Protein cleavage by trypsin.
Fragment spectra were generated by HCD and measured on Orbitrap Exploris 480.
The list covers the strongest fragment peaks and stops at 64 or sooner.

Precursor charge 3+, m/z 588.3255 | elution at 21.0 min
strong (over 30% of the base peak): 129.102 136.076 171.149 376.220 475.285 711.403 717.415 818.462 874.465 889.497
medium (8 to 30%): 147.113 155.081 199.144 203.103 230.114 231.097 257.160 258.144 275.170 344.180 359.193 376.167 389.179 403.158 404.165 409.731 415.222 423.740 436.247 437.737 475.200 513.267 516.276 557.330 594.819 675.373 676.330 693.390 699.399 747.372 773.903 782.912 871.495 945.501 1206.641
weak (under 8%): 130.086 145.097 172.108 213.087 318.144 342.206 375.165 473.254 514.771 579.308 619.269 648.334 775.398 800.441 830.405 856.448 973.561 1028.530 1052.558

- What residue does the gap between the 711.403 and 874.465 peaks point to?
  The gap amounts to 163.062; the matching residue is tyrosine (Y) at residue mass 163.063.

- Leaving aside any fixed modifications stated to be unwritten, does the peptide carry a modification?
  No modification to report.

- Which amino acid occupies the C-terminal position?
  The residue is lysine (K).

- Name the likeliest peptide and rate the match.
  VVKTEPGYATELVTQK, confident

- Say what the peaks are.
  129.10 -> y(1)-H2O, 130.09 -> y(1)-NH3, 136.08 -> immonium Y, 147.11 -> y(1), 155.08 -> PG internal, 171.15 -> a(2), 199.14 -> b(2), 203.10 -> TE-CO internal, 213.09 -> TE-H2O internal, 230.11 -> TQ internal, 231.10 -> TE internal, 257.16 -> y(2)-H2O, 258.14 -> y(2)-NH3, 275.17 -> y(2), 318.14 -> PGY internal, 344.18 -> TEL internal, 359.19 -> y(3)-NH3, 376.22 -> y(3), 389.18 -> PGYA internal, 409.73 -> y(7) 2+, 436.25 -> y(8)-H2O 2+, 437.74 -> b(8) 2+, 473.25 -> b(9) 2+, 475.29 -> y(4), 514.77 -> b(10)-H2O 2+, 557.33 -> b(5), 594.82 -> y(11)-H2O 2+, 619.27 -> PGYATE internal, 693.39 -> b(7)-H2O, 699.40 -> y(6)-H2O, 711.40 -> b(7), 717.42 -> y(6), 773.90 -> y(14)-H2O 2+, 782.91 -> y(14) 2+, 800.44 -> y(7)-H2O, 818.46 -> y(7), 856.45 -> b(8)-H2O, 871.50 -> y(8)-H2O, 874.47 -> b(8), 889.50 -> y(8), 945.50 -> b(9), 1028.53 -> b(10)-H2O, 1052.56 -> y(9), 1206.64 -> y(11)

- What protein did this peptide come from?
  Sulfatase (Amuc_1033, B2UQX4), residues 182 to 197.